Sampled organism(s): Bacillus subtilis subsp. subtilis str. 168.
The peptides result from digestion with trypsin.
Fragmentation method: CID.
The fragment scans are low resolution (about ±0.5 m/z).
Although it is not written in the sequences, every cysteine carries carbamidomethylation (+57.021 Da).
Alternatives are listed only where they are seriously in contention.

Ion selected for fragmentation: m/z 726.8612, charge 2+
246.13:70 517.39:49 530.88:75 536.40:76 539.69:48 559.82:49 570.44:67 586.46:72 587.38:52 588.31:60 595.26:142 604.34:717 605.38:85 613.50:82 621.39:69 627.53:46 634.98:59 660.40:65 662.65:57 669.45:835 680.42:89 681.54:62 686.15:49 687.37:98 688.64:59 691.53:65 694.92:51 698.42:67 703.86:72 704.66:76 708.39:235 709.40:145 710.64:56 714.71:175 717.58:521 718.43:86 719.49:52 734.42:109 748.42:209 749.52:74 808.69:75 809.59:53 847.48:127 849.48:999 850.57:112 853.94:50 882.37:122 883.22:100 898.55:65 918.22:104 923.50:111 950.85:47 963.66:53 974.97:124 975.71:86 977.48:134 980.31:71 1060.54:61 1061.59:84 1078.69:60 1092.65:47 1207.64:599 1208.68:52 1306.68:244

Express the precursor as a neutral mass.
Computed: 1451.708 Da. Method: (m/z − 1.00728) × 2.

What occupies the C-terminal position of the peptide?
It is lysine (K).

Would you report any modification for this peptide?
No modifications to list.

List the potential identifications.
DFARLMDGATEVK - 99%

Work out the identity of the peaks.
y(6) (604.34); y(6) 13C (605.38); y(12)²⁺ (669.45); parent-H2O²⁺ (717.58); b(6) (734.42); b(7) (849.48); y(9) (963.66); b(9) (977.48); b(10)-H2O (1060.54); b(10)-NH3 (1061.59); b(10) (1078.69); b(11) (1207.64); b(11) 13C (1208.68); b(12) (1306.68)

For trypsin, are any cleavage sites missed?
1 missed, following R4.

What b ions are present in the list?
b6, b7, b9, b10, b11 and b12.

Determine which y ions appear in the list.
y6, y9 and y12.

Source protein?
Isocitrate dehydrogenase [NADP] (icd, P39126), residues 398 to 410.